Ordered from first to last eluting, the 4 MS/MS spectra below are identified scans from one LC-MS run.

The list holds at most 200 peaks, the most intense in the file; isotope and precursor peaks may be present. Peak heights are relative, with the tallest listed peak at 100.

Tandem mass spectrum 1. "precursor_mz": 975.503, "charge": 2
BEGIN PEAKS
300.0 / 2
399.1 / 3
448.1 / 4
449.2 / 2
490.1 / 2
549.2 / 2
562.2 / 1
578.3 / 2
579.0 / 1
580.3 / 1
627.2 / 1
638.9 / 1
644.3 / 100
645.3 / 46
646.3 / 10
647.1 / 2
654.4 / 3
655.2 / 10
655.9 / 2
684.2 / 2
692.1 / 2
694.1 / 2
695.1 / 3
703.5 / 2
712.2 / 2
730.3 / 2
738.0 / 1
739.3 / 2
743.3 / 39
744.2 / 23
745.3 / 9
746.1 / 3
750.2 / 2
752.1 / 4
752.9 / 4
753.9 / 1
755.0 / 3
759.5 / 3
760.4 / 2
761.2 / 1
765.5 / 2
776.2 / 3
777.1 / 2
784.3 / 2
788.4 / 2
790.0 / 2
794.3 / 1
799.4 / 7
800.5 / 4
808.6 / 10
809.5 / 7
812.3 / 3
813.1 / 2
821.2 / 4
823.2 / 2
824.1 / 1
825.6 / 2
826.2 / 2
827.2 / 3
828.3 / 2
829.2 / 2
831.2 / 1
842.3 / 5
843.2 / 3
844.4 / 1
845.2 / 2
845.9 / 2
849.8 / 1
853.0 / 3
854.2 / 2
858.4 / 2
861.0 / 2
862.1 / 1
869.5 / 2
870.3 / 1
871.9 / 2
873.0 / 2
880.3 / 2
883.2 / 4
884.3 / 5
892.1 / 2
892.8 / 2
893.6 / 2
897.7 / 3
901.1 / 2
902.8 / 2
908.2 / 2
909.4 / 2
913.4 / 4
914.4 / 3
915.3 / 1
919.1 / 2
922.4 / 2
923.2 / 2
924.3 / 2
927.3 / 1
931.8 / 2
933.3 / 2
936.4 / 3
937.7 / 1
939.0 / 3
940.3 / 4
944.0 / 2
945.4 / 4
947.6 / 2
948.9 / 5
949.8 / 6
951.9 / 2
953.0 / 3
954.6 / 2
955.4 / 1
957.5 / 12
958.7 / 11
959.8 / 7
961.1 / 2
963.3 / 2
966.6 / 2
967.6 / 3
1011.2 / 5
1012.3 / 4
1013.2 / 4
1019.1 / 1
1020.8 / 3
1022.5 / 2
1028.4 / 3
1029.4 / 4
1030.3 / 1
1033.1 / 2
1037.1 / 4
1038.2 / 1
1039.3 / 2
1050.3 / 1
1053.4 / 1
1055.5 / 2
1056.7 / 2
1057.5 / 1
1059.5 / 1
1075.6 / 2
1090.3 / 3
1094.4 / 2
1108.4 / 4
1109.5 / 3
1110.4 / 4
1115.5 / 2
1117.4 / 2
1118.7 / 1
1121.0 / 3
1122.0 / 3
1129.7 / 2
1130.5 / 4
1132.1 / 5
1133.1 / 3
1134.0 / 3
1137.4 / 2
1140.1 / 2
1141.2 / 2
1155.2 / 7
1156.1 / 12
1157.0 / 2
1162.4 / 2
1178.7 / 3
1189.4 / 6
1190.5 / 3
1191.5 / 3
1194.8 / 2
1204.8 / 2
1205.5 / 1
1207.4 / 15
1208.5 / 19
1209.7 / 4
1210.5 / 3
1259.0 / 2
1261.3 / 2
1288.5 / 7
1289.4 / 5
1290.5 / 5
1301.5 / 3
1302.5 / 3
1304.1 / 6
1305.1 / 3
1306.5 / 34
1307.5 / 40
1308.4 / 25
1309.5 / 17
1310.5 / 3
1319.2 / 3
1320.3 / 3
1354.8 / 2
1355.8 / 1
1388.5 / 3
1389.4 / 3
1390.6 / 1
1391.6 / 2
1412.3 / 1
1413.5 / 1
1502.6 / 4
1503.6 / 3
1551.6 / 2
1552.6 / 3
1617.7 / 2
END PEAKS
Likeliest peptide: IWVYSGDTDAVVPVTATR 99%
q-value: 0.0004
Fragment ions:
  448.1 y4
  644.3 y6
  743.3 y7
  842.3 y8
  913.4 y9
  1028.4 y10
  1301.5 y13
  1388.5 y14
  1551.6 y15
  399.1 b3
  821.2 b7
  922.4 b8
  1108.4 b10
  1207.4 b11
  1306.5 b12
  1502.6 b14
  1090.3 b10-H2O
  1189.4 b11-H2O
  1288.5 b12-H2O
  449.2 y4 isotope
  645.3 y6 isotope
  744.2 y7 isotope
  843.2 y8 isotope
  1109.5 b10 isotope
  1190.5 b11-H2O isotope
  1289.4 b12-H2O isotope
  1302.5 y13 isotope
  1389.4 y14 isotope
  1503.6 b14 isotope
  1552.6 y15 isotope

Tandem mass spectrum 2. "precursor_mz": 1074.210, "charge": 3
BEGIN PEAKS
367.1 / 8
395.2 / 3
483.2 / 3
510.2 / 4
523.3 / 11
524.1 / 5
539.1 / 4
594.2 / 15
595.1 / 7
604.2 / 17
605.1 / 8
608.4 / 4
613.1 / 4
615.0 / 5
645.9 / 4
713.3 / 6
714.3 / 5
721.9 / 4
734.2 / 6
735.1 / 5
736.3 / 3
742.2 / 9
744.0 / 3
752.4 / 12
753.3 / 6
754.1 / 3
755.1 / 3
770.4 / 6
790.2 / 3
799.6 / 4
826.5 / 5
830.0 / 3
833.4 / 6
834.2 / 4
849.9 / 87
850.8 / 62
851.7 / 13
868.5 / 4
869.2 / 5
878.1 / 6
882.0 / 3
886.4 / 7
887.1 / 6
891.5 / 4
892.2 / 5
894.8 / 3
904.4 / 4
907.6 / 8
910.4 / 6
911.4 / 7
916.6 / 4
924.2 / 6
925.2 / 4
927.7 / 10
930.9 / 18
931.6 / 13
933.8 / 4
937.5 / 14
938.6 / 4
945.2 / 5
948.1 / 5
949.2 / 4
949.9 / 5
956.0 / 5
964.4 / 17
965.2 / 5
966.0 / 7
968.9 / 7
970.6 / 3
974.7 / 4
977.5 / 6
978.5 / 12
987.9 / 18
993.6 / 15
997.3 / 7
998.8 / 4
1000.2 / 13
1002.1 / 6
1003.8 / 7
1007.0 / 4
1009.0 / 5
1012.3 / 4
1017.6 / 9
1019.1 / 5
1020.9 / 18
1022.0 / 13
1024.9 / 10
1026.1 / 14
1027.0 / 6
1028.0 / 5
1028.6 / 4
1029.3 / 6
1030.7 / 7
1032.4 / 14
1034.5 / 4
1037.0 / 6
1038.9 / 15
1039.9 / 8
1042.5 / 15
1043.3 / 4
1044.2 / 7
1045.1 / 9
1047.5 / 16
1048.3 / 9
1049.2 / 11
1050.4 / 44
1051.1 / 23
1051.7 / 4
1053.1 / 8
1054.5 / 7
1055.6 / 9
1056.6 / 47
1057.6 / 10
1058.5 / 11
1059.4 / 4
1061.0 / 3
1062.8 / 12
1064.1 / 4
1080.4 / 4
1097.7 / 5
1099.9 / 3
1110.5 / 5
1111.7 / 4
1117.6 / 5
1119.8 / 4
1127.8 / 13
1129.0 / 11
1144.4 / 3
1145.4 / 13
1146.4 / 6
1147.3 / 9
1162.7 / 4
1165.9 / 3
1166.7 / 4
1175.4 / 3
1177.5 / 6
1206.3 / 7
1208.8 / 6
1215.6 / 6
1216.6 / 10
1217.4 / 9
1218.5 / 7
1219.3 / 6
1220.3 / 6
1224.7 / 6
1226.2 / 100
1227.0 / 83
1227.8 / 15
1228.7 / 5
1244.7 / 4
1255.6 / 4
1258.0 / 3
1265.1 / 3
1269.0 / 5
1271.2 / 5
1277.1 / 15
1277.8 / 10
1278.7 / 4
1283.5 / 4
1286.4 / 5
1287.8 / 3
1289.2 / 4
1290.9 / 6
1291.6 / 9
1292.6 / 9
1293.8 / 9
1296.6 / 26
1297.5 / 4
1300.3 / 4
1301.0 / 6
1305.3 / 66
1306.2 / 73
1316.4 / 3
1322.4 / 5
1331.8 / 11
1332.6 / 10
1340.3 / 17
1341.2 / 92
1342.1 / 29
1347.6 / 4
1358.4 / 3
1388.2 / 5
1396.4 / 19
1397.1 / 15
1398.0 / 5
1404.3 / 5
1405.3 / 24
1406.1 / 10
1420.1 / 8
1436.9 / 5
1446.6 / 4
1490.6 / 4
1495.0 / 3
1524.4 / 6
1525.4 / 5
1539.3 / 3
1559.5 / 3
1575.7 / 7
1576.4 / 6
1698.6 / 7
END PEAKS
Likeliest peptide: ELGLQAGTPVGASLIDAHAGGVGVMESVPASDSK 90%
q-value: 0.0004
Fragment ions:
  604.2 y6
  790.2 y8
  1050.4 y10
  1490.6 y16
  849.9 y18^2+
  907.6 y19^2+
  964.4 y20^2+
  1020.9 y21^2+
  1127.8 y24^2+
  1226.2 y26^2+
  1277.1 y27^2+
  1305.3 y28^2+
  993.6 y32^3+
  770.4 b8
  1216.6 b26^2+
  1032.4 y10-H2O
  1331.8 y29-H2O^2+
  523.3 b5-H2O
  594.2 b6-H2O
  752.4 b8-H2O or y24^3+
  524.1 b5-H2O isotope
  595.1 b6-H2O isotope
  605.1 y6 isotope

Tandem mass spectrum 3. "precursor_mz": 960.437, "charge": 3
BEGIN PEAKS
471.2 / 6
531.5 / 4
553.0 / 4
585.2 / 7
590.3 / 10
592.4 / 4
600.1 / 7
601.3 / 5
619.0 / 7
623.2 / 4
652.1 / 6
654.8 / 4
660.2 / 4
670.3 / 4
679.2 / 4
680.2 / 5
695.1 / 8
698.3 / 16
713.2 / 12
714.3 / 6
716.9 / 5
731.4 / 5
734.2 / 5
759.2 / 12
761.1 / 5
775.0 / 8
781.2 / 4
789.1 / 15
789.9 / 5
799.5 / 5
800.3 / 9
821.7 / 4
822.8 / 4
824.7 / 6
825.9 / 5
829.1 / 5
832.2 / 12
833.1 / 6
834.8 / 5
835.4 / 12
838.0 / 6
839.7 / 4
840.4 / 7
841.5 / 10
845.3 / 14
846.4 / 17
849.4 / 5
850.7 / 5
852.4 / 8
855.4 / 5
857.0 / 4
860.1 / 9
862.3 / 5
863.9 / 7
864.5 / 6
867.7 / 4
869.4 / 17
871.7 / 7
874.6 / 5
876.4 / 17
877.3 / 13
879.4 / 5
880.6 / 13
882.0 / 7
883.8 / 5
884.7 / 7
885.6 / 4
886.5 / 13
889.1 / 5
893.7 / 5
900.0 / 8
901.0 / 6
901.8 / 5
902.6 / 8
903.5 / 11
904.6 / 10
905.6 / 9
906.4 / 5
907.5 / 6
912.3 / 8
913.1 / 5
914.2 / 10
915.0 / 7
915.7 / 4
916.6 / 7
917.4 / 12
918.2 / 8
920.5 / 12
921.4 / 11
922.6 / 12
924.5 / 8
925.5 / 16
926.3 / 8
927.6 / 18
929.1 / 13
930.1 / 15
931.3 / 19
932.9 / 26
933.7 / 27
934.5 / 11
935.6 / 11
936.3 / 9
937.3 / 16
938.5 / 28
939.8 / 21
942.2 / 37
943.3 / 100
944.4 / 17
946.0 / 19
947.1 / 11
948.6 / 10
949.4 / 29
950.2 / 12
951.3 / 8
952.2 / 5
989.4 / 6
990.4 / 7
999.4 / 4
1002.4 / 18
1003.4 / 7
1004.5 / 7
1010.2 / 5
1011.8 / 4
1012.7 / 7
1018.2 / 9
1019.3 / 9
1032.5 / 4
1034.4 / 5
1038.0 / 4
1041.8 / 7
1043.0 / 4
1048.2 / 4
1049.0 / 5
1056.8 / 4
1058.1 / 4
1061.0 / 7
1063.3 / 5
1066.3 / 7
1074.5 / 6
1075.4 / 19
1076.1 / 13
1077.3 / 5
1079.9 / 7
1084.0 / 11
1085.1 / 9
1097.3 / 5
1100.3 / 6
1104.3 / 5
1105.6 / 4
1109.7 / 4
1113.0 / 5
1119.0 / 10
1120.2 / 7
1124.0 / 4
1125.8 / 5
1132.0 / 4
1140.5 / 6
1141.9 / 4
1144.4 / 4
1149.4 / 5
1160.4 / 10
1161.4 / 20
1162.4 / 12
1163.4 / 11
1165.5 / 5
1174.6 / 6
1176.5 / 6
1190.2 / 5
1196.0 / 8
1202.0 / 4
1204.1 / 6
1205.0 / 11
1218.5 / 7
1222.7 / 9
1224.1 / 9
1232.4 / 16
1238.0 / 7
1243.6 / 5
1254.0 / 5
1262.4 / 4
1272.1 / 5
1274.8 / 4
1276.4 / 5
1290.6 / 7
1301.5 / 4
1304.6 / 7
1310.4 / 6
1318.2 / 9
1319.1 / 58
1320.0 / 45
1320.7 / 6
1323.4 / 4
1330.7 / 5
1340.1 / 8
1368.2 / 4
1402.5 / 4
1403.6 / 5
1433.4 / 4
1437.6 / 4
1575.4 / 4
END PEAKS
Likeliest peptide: MPMEDEVADWGGQEWELYLENLPK 90%
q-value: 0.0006
Fragment ions:
  876.4 y7
  1304.6 y10
  931.3 y15^2+
  832.2 b7
  903.5 b8
  946.0 b16^2+
  1002.4 b17^2+
  1084.0 b18^2+
  1205.0 b20^2+
  1319.1 b22^2+
  1196.0 y20^2+ or b20-H2O^2+
  833.1 b7 isotope

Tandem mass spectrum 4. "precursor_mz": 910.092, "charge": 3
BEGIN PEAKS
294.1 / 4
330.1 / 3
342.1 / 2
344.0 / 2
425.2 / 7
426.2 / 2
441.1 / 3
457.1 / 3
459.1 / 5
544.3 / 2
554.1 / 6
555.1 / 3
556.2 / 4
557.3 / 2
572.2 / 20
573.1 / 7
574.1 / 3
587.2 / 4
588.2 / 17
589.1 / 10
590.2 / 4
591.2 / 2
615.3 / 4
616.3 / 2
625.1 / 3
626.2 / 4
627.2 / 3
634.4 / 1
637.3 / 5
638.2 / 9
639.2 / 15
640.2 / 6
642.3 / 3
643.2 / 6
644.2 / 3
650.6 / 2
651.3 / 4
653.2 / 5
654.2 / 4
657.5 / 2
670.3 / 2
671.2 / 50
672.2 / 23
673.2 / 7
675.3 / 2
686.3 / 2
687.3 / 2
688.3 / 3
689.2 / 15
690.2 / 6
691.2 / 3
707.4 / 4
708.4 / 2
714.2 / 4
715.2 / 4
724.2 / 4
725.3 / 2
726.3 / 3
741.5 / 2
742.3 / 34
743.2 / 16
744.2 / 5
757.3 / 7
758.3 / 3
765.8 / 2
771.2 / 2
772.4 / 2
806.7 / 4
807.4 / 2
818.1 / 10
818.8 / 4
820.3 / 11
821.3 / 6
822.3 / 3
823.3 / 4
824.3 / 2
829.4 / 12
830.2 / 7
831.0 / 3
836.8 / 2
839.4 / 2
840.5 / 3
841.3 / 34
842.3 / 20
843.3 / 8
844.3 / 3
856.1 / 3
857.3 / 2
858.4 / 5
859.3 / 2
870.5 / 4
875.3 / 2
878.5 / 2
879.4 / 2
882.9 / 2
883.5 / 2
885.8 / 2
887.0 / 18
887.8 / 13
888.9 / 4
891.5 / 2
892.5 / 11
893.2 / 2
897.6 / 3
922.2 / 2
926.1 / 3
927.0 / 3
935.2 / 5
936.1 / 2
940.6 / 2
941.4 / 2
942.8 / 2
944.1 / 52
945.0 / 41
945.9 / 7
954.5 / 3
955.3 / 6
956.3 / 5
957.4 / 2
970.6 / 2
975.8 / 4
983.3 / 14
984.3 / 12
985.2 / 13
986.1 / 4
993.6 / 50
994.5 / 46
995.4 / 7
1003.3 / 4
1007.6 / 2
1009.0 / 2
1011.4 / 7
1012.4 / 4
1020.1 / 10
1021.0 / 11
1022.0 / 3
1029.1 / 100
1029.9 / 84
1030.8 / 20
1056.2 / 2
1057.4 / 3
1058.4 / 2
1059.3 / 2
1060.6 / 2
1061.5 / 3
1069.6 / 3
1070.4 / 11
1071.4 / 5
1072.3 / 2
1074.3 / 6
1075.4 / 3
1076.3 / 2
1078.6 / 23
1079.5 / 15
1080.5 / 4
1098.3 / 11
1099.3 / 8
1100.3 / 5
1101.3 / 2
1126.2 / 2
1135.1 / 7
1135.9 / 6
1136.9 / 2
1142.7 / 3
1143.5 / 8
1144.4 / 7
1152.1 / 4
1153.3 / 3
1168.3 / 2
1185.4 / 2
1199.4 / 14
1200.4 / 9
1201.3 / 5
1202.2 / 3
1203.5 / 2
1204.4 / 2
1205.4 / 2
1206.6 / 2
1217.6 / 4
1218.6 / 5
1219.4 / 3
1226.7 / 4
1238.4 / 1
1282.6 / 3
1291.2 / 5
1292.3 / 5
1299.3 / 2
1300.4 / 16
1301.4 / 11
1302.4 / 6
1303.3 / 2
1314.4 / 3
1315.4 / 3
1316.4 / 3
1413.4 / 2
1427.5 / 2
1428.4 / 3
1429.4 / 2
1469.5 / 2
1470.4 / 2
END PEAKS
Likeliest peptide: DDVELVAVNDPFITTDYMTYMFK as its M+1 isotope 90%
Fragment ions:
  294.1 y2
  425.2 y3
  588.2 y4
  689.2 y5
  820.3 y6
  983.3 y7
  1098.3 y8
  1199.4 y9
  1300.4 y10
  829.4 y13^2+
  887.0 y14^2+
  944.1 y15^2+
  993.6 y16^2+
  1029.1 y17^2+
  1078.6 y18^2+
  330.1 b3
  459.1 b4
  572.2 b5
  671.2 b6
  742.3 b7
  841.3 b8
  955.3 b9
  1070.4 b10
  653.2 b6-H2O
  1020.1 b18^2+ or y17-H2O^2+
  426.2 y3 isotope
  573.1 b5 isotope
  690.2 y5 isotope
  743.2 b7 isotope
  821.3 y6 isotope
  842.3 b8 isotope
  956.3 b9 isotope
  1071.4 b10 isotope
  1099.3 y8 isotope
  1200.4 y9 isotope
  1301.4 y10 isotope

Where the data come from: The peptides result from digestion with trypsin. The experiment used CID for fragmentation. The fragment scans are low resolution (about ±0.5 m/z).